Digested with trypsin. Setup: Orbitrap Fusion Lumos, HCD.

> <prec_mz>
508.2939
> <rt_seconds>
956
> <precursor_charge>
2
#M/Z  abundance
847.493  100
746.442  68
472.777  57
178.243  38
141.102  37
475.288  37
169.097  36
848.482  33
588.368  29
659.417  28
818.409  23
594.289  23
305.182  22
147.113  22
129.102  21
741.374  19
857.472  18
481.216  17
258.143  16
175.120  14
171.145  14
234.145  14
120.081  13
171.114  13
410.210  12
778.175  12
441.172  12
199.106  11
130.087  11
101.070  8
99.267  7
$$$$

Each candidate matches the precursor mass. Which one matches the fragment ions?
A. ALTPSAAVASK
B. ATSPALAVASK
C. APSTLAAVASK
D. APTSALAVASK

D, namely APTSALAVASK. Matched b and y ions: 5 for A, 7 for B, 8 for C and 10 for D.

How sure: very strong
Matched peaks: y1-H2O (129.102), y1-NH3 (130.087), a2 (141.102), y1 (147.113), b2 (169.097), int(AV) (171.114), int(PT) (199.106), y2 (234.145), y3 (305.182), b5-H2O (410.210), y10²⁺ (472.777), y5 (475.288), y6 (588.368), y7 (659.417), y8 (746.442), y9 (847.493)